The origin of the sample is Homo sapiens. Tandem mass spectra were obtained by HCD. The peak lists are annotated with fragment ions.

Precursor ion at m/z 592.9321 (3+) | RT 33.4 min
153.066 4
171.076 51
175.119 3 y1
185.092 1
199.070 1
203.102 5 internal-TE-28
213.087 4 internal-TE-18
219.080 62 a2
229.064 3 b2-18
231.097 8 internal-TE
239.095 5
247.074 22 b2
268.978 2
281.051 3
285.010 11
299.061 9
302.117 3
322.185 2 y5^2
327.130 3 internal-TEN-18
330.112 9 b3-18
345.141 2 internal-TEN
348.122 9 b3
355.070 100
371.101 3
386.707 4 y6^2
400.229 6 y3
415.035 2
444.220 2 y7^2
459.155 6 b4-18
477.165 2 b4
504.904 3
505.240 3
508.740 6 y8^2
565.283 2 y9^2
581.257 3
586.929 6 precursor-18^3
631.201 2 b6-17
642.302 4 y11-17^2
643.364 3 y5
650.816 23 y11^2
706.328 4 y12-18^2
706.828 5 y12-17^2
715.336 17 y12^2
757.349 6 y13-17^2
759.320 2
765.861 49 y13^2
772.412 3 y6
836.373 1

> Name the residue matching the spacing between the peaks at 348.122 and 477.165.
A difference of 129.043 is observed; it matches glutamate (E), residue mass 129.043.

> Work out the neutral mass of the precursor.
From (m/z − 1.00728) × 3 we get 1775.774 Da.

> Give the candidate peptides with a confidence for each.
N[Deamidated]MTENGLEDESRPQR
Confidence in the match: 0.99
Alternatives: none

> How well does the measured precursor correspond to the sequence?
Calculation gives m/z 592.9321, hence an error of 0.0 ppm.